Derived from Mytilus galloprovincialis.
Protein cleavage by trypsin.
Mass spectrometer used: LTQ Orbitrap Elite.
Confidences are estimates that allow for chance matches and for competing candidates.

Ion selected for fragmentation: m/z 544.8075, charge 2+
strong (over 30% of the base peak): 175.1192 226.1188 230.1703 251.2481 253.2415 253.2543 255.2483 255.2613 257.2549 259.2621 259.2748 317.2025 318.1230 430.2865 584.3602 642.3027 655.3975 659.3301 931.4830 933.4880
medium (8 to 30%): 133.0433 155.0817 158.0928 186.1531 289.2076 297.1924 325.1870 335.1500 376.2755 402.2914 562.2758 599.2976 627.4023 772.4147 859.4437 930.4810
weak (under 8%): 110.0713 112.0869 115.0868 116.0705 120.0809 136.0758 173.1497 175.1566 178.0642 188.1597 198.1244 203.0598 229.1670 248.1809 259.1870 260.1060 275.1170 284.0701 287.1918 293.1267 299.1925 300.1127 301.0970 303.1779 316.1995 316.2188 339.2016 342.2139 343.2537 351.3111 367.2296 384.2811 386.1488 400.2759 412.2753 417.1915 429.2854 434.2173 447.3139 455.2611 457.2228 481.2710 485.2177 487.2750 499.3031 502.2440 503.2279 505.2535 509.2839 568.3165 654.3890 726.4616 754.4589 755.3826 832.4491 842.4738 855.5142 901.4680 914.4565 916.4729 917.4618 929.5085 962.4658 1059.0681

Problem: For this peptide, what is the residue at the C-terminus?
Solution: R (arginine).

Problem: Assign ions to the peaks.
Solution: 175.1192 -> y1, 335.1500 -> y2, 434.2173 -> y3, 505.2535 -> y4, 562.2758 -> y5, 659.3301 -> y6, 772.4147 -> y7, 317.2025 -> b1, 430.2865 -> b2, 584.3602 -> b4, 655.3975 -> b5, 754.4589 -> b6, 158.0928 -> y1-NH3, 318.1230 -> y2-NH3, 417.1915 -> y3-NH3, 642.3027 -> y6-NH3, 755.3826 -> y7-NH3, 412.2753 -> b2-H2O, 289.2076 -> a1, 402.2914 -> a2, 627.4023 -> a5, 226.1188 -> int(PGA), 325.1870 -> int(PGAV), 339.2016 -> int(LPGA), 485.2177 -> int(PGAVC[+57.0215]), 112.0869 -> imm. R-NH3, 133.0433 -> imm. C(cam), 230.1703 -> whole tag

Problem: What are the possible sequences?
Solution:
1) [+229.1629]-SLPGAVC[+57.0215]R - very high, 99%

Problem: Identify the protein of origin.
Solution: protein-tyrosine-phosphatase (MGAL_10B063525, A0A8B6HSU3), residues 95 to 102; number of other genes with the same peptide: 1.

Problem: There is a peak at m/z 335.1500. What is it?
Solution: m/z 335.1500 is y2: the last 2 residues (CR), charge 1+.

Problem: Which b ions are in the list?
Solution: b1, b2, b4, b5 and b6.